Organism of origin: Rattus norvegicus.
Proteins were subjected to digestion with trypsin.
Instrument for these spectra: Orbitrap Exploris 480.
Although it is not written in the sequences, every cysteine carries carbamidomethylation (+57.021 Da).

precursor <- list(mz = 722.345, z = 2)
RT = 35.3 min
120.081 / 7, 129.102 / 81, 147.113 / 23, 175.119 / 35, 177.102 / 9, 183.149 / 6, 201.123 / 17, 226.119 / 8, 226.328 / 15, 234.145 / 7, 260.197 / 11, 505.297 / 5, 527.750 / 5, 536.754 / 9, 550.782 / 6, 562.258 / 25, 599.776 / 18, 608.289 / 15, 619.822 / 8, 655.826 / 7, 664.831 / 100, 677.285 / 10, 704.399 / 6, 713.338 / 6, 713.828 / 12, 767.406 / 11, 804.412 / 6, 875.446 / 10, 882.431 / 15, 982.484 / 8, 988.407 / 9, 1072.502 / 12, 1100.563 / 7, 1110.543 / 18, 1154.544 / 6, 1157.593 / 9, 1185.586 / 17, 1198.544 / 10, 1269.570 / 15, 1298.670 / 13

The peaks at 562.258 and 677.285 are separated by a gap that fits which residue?
Gap 115.027: asparagine (N) with deamidation, residue mass 115.027.

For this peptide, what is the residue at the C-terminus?
Arginine (R)

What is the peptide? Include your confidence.
1) DLPLGRDN(deam)GQSDR (0.99)

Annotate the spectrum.
664.831	y12(2+)
175.119	y1
562.258	y5
599.776	y11-NH3(2+)
201.123	a2
608.289	y11(2+)
882.431	b8
1269.570	b12
713.828	p-NH3(2+)
767.406	b7
1198.544	y11-NH3
677.285	y6
988.407	y9-NH3
655.826	y12-H2O(2+)
713.338	p-H2O(2+)
1154.544	b11

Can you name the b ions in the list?
b7, b8, b11 and b12.

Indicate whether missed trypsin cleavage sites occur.
Missed after R6; count 1.

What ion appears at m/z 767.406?
That peak, m/z 767.406, is b7: the first 7 residues (DLPLGRD), charge 1+.